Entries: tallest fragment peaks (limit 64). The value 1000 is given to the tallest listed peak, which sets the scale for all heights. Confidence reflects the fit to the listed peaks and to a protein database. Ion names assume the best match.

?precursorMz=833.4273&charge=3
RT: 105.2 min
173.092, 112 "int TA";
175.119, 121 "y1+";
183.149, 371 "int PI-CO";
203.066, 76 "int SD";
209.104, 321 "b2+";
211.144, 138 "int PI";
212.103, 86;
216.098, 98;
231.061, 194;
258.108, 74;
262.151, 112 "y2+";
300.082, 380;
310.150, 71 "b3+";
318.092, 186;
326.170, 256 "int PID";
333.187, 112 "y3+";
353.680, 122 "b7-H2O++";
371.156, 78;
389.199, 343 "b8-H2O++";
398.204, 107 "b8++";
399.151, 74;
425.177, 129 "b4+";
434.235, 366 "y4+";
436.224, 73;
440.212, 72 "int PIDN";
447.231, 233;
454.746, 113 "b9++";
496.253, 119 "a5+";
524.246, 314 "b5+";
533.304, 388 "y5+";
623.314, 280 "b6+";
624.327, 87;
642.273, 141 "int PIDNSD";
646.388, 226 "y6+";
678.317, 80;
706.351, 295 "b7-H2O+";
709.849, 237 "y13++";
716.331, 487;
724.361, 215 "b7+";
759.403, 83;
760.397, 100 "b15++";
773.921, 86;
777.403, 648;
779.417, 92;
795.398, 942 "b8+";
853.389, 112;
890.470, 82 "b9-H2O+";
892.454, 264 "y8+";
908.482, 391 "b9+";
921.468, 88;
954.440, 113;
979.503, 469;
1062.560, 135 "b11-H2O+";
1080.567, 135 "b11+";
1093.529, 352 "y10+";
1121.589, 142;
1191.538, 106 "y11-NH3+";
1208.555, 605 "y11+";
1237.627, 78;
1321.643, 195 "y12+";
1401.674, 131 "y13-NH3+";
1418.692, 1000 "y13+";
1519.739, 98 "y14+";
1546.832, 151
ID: AHTDVVTAIATPIDNSDMIVTASR
Chance of being right: 99%
Elemental formula: C105H176N30O38S
Calculated mass: 2497.2483 Da
Mass error: +4.7 ppm
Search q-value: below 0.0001
Observed mass: 2497.260 Da
Order not fixed by the main ion series: A1-H2, D17-M18

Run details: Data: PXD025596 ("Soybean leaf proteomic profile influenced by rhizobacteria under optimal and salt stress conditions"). The sample material stems from Glycine max. Digested with trypsin. Which instrument? Q Exactive HF.